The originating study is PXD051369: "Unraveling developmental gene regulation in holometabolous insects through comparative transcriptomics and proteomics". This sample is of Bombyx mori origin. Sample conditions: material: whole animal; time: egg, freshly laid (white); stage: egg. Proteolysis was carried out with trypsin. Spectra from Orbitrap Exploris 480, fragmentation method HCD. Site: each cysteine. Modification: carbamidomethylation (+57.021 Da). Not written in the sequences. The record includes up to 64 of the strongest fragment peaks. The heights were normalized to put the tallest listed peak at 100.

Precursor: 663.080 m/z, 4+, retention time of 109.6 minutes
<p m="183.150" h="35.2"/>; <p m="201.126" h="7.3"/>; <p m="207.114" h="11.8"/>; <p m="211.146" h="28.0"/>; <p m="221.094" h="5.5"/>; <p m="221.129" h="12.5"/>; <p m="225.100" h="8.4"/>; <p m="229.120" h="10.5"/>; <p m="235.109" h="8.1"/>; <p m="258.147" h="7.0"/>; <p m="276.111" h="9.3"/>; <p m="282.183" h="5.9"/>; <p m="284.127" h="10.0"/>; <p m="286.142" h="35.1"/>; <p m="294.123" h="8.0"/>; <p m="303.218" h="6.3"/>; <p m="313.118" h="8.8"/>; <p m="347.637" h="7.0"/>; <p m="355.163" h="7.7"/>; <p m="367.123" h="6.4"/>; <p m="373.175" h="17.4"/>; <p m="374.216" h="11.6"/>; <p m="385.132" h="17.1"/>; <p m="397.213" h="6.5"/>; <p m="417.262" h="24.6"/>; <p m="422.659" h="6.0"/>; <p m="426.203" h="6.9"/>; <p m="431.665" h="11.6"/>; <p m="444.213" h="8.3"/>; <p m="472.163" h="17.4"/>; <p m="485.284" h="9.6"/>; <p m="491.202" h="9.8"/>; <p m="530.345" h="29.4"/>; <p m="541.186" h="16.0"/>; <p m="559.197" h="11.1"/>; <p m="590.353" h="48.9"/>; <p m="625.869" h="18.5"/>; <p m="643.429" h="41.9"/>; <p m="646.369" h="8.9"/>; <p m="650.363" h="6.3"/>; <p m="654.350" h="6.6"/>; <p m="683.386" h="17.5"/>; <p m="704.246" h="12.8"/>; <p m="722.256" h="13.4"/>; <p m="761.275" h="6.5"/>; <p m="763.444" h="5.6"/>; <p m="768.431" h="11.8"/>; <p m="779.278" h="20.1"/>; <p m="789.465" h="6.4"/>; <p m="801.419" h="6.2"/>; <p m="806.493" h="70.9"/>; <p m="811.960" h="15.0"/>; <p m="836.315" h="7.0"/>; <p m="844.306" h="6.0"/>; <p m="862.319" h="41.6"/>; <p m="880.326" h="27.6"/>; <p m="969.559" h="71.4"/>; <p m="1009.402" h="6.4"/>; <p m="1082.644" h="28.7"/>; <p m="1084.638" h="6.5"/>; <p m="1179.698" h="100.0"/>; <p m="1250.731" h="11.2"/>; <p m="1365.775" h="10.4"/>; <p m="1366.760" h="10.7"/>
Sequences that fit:
- SCHSSYGTFSGLDAPLYYLINKR: confident
Calculated mass: 2648.2693 Da
Explained intensity: 87%
Cleavages seen: 19 of 22
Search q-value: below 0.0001
Protein: Transferrin (692564, O97158)
Organism: Bombyx mori
Neutral mass: 2648.291 Da
Order taken from the database: S1-C2, G11-L12, K22-R23
Fragment annotation:
internal-PL-28: 183.150
internal-LD-28: 201.126
internal-FS-28: 207.114
internal-PL: 211.146
internal-YG: 221.094
internal-HS: 225.100
internal-LD: 229.120
internal-FS: 235.109
internal-SGL: 258.147
internal-APL: 282.183
internal-DAP: 284.127
internal-GLD: 286.142
y2: 303.218
b3-18: 367.123
internal-SGLD: 373.175
b3: 385.132
internal-LDAP: 397.213
y3: 417.262
b8-18^2: 431.665
b4: 472.163
y7^2: 485.284
y4: 530.345
b5-18: 541.186
b5: 559.197
y9^2: 590.353
y10^2: 625.869
y5: 643.429
internal-PLYYL: 650.363
y11^2: 683.386
b6-18: 704.246
b6: 722.256
b7-18: 761.275
internal-PLYYLI: 763.444
y13^2: 768.431
b7: 779.278
y6-17: 789.465
y21^3: 801.419
y6: 806.493
y14^2: 811.960
b8-18: 862.319
b8: 880.326
y7: 969.559
b9-18: 1009.402
y8: 1082.644
y9: 1179.698
y10: 1250.731
y11: 1365.775